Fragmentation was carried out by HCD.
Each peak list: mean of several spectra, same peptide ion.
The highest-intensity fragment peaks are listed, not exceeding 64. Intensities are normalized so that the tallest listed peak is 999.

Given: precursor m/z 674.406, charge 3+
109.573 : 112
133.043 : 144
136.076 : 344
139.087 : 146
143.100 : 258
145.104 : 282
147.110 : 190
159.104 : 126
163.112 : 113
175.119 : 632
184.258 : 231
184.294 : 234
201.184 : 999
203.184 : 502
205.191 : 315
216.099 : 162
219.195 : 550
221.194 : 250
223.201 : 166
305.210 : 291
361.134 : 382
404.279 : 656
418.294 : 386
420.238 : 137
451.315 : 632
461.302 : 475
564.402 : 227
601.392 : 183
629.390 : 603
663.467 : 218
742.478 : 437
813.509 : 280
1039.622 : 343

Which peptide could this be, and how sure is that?
[iTRAQ8plex]-VGPALAC[Carbamidomethyl]GNTIVLK[iTRAQ8plex]
How sure: 99%

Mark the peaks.
ion	m/z
immonium C(cam)	133.043
whole tag	305.210
b1	404.279
y1	451.315
b2	461.302
y2	564.402
a4	601.392
b4	629.390
y3	663.467
b5	742.478
b6	813.509